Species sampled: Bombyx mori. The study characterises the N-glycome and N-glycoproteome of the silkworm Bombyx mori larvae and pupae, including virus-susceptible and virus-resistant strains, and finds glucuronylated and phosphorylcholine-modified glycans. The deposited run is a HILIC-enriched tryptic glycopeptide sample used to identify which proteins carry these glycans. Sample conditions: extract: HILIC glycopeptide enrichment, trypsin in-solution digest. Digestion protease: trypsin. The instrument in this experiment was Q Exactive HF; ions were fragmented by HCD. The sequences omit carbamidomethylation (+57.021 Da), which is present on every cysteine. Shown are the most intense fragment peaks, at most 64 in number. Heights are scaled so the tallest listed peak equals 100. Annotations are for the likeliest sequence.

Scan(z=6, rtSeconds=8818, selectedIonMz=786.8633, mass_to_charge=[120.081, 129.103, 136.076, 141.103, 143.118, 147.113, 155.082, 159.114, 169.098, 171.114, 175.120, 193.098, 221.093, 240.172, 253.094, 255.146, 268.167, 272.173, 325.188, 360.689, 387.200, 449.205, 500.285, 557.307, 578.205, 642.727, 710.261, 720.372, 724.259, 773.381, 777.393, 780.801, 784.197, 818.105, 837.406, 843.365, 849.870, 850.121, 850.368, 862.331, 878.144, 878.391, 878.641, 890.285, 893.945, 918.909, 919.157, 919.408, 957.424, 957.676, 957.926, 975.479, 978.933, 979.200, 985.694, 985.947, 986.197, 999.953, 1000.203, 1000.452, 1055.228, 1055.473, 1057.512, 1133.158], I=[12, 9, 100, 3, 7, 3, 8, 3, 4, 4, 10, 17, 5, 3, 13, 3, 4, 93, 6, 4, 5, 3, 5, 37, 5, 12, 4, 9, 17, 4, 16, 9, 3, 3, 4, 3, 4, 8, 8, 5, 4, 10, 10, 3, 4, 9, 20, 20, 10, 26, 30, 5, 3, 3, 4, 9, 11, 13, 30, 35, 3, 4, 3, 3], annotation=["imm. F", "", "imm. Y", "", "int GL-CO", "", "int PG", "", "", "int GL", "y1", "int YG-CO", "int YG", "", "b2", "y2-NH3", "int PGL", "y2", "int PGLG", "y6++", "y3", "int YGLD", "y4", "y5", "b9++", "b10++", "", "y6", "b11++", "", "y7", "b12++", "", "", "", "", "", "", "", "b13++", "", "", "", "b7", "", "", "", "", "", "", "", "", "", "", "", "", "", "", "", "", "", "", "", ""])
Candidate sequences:
1. DHDEDYDHQEYIYPSYGGLHHNLFGHQQLYPGLGYGLDPR	90%
Elemental formula: C214H291N57O66; Bonds covered: 14 of 39; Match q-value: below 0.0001; Protein match: Cuticle protein (A0A8R1WGL9); Residues: 161-200; Protein's organism: Bombyx mori; Order not shown by the fragments: D1-H2, D3-D7, H8-Q9, P14-L33